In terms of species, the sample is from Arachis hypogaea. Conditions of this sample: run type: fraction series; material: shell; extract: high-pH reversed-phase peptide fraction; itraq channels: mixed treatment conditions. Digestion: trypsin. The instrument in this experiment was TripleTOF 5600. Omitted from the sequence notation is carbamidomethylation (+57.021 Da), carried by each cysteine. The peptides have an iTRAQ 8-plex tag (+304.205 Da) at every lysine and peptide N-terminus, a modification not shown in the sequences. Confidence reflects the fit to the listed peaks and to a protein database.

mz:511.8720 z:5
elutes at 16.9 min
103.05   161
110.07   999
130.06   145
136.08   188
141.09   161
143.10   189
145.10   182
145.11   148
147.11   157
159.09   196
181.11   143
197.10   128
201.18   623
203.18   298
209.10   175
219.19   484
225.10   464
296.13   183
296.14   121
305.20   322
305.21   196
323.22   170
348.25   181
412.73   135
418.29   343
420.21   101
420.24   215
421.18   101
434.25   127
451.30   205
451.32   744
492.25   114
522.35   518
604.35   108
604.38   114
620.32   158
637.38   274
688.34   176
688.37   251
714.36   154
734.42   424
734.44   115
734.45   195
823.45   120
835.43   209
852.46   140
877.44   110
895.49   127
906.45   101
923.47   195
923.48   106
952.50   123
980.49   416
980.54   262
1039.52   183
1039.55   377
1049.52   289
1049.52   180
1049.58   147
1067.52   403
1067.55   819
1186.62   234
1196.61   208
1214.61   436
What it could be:
1. DREFAGSFVNVSHAPN(deam)AK, 0.99
Calculated monoisotopic mass: 2554.3390 Da | Mass error: -6.0 ppm | Share of listed intensity explained: 39% | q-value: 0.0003
Matched peaks: 110.07 is imm H | 420.24 is b(1) | 421.18 is internal-HAPN(deam) | 451.32 is y(1) | 522.35 is y(2) | 637.38 is y(3) | 688.37 is b(3)-NH3 | 714.36 is b(10) 2+ | 734.44 is y(4) | 835.43 is b(4)-NH3 | 852.46 is b(4) | 895.49 is a(5) | 906.45 is b(5)-NH3 | 923.48 is b(5) | 980.49 is b(6) | 1049.52 is b(7)-H2O | 1067.55 is b(7) | 1196.61 is b(8)-H2O | 1214.61 is b(8)